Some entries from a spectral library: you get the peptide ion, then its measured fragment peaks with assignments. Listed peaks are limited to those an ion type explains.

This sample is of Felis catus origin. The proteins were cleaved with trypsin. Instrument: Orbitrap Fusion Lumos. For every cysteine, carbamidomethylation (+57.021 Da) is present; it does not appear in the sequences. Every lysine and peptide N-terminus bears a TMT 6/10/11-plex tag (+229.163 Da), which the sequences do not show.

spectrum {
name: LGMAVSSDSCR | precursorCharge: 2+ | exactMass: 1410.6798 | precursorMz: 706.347
ProductMz height Ion
175.118 0.25 y1
230.170 1.00 intact tag
315.258 0.22 a1
343.254 0.18 b1
400.275 0.12 b2
422.180 0.61 y3
531.313 0.23 b3
602.353 0.23 b4
701.417 0.13 b5
711.270 0.14 y6
990.509 0.54 b8
1069.438 0.32 y10
}
Estimated confidence: 0.99

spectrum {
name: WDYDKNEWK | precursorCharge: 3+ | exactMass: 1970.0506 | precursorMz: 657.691
ProductMz height Ion
230.170 1.00 intact tag
376.275 0.39 y1
388.253 0.09 a1
416.249 0.12 b1
531.275 0.44 b2
562.353 0.24 y2
581.852 0.94 y5++
639.364 0.08 y6++
640.834 0.07 b6++
652.016 0.27 parent-NH3+++
705.359 0.23 b7++
720.896 0.50 y7++
778.410 0.33 y8++
798.399 0.11 b8++
805.438 0.11 y4
809.365 0.60 b4
}
Estimated confidence: 0.99

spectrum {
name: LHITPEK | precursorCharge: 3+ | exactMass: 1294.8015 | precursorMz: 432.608
ProductMz height Ion
110.071 0.66 immonium H
199.107 0.06 int TP
230.170 0.74 intact tag
240.660 0.15 b2++
301.689 0.19 y3++
315.259 0.14 a1
343.254 0.51 b1
347.725 0.10 b4++
376.275 0.84 y1
452.318 0.21 a2
480.313 1.00 b2
487.307 0.05 y2-H2O
505.319 0.39 y2
593.398 0.07 b3
602.371 0.52 y3
703.418 0.05 y4
}
Estimated confidence: 0.99